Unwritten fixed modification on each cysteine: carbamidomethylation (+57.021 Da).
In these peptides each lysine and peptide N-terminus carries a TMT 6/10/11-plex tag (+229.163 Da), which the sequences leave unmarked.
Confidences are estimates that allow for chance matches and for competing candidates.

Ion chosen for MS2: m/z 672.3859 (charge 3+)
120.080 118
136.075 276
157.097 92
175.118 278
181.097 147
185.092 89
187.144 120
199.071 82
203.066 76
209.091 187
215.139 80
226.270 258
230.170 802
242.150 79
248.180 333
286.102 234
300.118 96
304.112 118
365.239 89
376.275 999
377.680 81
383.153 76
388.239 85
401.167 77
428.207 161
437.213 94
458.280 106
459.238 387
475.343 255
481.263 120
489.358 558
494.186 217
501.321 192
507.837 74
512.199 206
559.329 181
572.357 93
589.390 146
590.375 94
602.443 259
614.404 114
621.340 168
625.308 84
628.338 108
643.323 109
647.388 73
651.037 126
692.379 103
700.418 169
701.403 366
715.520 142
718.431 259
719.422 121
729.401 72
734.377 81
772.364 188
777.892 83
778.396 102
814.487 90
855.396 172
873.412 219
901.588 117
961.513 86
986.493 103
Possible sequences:
1. GGDPSETLQGELILK - high, 99%
Formula: C83[13C]8H153N19[15N]2O29
Monoisotopic mass: 2014.1352 Da
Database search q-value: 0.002
From protein: Rho guanine nucleotide exchange factor 18 (ARHGEF18, Q6ZSZ5)
Residues whose order the peaks leave open: G1-D3, P4-S5, G10-E11
Assignments: 230.170 (intact tag), 300.118 (internal DPS), 376.275 (y1), 459.238 (b3), 489.358 (y2), 602.443 (y3), 625.308 (b5-H2O), 643.323 (b5), 715.520 (y4), 772.364 (b6), 855.396 (b7-H2O), 873.412 (b7), 901.588 (y6), 986.493 (b8)

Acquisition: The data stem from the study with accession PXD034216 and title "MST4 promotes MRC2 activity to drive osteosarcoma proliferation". The specimen is from Homo sapiens. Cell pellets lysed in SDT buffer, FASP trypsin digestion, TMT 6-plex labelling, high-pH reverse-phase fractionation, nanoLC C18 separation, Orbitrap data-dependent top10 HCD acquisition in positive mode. Conditions of this sample: strain: SaOS-2; material: osteosarcoma cells; tmt mix: MST4 overexpression and empty vector control, three replicates each. Proteolysis was carried out with trypsin. Precursors were fragmented using HCD; instrument: Orbitrap Fusion.